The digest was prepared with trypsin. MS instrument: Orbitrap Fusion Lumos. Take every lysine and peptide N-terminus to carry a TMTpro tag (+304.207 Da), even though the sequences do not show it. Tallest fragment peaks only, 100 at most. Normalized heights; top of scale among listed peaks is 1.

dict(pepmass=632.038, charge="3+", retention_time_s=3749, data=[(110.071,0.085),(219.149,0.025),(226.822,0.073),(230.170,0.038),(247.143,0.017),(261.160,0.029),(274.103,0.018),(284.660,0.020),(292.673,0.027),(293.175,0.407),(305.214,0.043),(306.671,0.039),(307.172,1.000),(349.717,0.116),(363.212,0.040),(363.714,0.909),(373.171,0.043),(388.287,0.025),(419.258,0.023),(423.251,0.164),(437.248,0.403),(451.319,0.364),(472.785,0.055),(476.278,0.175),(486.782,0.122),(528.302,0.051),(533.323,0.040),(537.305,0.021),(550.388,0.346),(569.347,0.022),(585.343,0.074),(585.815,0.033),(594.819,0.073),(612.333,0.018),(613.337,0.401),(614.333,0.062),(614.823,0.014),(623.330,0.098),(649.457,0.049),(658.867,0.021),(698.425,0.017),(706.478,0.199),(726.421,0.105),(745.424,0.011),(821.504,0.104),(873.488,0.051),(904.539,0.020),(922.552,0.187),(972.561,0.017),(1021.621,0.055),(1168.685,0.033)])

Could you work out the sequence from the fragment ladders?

Precursor record: m/z 632.038 | charge 3+ | neutral mass 1893.092 Da.

Series: y; read from: C-terminus; start: water plus a proton (19.018):
y1 451.319: +432.301 = K(+304.21)
y2 550.388: +99.069 = V
y3 649.457: +99.069 = V
y4 706.478: +57.021 = G
y5 821.504: +115.026 = D
y6 922.552: +101.048 = T
y7 1021.621: +99.069 = V
y8 1168.685: +147.064 = F
Last y ion to whole peptide (MH+): 725.41 = an unassigned stretch

b ions in order from the N-terminus, measured from a proton (1.007):
b1 419.258: +418.251 = N with the terminal +304.21
b2 476.278: +57.020 = G
b3 613.337: +137.059 = H
b4 726.421: +113.084 = L/I
b5 873.488: +147.067 = F
b6 972.561: +99.073 = V

The matched peptide reads NGHLFVTDGVVK and has a calculated mass of 1893.097 Da. The steps do not tell L from I, so the letters chosen there are not shown by the ladders.

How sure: 99%
Assigned peaks: y1 (451.319), y2 (550.388), y3 (649.457), y4 (706.478), y5 (821.504), y6 (922.552), y7 (1021.621), y8 (1168.685), b1 (419.258), b2 (476.278), b3 (613.337), b3^2 (307.172), b4 (726.421), b4^2 (363.714), b5 (873.488), b5^2 (437.248), b6 (972.561), b6^2 (486.782), b7^2 (537.305), b8^2 (594.819), b9^2 (623.330), y6-H2O (904.539), b7-H2O^2 (528.302), b8-H2O^2 (585.815), b9-NH3^2 (614.823), a3 (585.343), a4 (698.425), internal-FV-CO (219.149), internal-FV (247.143), internal-LF (261.160), internal-TDG (274.103), internal-VTDG (373.171), imm(H) (110.071), whole tag (305.214)